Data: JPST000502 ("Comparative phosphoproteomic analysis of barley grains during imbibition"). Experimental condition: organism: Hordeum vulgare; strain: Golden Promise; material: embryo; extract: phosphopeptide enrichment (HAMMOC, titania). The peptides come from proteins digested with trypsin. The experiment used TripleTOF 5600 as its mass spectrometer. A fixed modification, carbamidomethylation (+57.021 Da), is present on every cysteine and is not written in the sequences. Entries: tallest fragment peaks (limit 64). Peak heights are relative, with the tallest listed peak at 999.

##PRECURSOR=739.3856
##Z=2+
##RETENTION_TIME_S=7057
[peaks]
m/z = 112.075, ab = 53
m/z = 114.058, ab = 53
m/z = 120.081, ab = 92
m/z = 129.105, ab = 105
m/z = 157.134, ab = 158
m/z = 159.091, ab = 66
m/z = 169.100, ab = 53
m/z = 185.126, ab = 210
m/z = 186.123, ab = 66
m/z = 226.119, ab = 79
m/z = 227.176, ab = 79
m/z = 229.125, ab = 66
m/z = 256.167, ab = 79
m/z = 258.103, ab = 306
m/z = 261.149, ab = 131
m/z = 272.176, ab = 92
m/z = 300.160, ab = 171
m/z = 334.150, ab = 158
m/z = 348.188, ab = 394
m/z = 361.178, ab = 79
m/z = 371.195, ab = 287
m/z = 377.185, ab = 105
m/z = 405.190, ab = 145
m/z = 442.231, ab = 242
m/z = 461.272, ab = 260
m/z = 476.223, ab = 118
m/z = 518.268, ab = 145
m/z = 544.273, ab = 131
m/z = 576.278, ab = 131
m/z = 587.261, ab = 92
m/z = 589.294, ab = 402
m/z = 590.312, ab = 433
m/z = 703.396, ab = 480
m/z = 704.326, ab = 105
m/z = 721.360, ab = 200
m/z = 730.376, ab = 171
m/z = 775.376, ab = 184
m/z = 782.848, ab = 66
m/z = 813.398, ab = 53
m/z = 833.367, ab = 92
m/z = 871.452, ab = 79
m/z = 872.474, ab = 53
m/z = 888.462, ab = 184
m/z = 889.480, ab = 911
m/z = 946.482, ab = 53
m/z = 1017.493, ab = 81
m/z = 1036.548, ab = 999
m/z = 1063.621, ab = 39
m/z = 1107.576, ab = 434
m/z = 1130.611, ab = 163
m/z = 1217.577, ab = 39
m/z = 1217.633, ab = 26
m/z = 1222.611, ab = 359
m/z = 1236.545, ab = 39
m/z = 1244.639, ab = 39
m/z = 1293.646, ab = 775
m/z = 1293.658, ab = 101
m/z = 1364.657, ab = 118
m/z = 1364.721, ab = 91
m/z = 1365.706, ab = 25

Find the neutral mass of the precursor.
Taking the proton mass 1.00728 off the m/z and then multiplying by 2 gives 1476.757 Da.

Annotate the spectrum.
y3 = 348.188, y4 = 461.272, y5 = 590.312, y6 = 703.396, y7 = 889.480, y8 = 1036.548, y9 = 1107.576, y10 = 1222.611, y11 = 1293.646, b2 = 185.126, b3 = 256.167, b4 = 371.195, b5 = 442.231, b6 = 589.294, b7 = 775.376, b8 = 888.462, b9 = 1017.493, b11 = 1217.633, y7-H2O = 871.452, a2 = 157.134, parent-H2O(2+) = 730.376, internal-AFW = 405.190, internal-FWIE = 576.278, immonium F = 120.081, immonium W = 159.091

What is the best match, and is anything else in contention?
LAADAFWIEISNK (confidence 99%)

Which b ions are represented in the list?
b2, b3, b4, b5, b6, b7, b8, b9 and b11.

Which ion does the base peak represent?
m/z: 1036.548 | Ion: y8 | Description: the last 8 residues (FWIEISNK), charge 1+

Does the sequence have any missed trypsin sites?
Count: 0.

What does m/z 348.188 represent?
It is y3 at m/z 348.188: the last 3 residues (SNK), charge 1+.